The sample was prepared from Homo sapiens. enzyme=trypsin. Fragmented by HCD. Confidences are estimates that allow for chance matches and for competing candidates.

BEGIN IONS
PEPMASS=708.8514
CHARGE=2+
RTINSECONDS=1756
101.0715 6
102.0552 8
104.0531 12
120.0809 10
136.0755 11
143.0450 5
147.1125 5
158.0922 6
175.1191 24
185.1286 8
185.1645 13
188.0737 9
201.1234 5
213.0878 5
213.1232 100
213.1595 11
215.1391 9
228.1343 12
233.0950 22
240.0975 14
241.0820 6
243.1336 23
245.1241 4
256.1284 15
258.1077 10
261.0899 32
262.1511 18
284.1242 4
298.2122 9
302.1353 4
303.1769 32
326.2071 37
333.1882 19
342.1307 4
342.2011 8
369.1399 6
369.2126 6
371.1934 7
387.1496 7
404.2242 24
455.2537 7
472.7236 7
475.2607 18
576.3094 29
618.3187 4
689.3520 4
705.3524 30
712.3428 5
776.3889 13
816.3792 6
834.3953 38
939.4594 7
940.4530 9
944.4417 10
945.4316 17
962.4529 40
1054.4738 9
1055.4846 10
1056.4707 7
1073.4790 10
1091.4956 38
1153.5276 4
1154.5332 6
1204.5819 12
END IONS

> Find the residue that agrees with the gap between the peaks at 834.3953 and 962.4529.
The step is 128.0576; glutamine (Q) has residue mass 128.0586 and matches it.

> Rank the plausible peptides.
[Acetyl]-AVLEQEETAAASR
Reliability: 99%

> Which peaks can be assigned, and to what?
213.1232 b2; 962.4529 y9; 1091.4956 y10; 834.3953 y8; 326.2071 b3; 705.3524 y7; 576.3094 y6; 175.1191 y1; 404.2242 y4; 243.1336 LE internal; 333.1882 y3; 475.2607 y5; 262.1511 y2; 945.4316 y9-17; 240.0975 EQ-18 internal; 185.1645 VL-28 internal; 1204.5819 y11; 213.1595 VL internal; 1073.4790 y10-18; 258.1077 EQ internal; 944.4417 y9-18; 298.2122 a3; 215.1391 LE-28 internal; 342.2011 VLE internal; 102.0552 imm. E; 185.1286 a2; 371.1934 LEQ internal; 455.2537 b4; 472.7236 y9-18^2; 387.1496 EQE internal; 158.0922 y1-17; 816.3792 y8-18; 369.1399 EQE-18 internal; 101.0715 imm. Q; 245.1241 y2-17; 284.1242 ETA-18 internal; 302.1353 ETA internal

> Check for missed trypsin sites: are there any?
Zero missed sites.

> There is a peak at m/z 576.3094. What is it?
The peak at m/z 576.3094 belongs to y6, i.e. the last 6 residues (TAAASR), charge 1+.

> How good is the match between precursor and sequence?
Calc. m/z 708.8519, error -0.7 ppm.

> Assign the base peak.
The signal at m/z 213.1232 corresponds to b2, namely the first 2 residues (AV), charge 1+.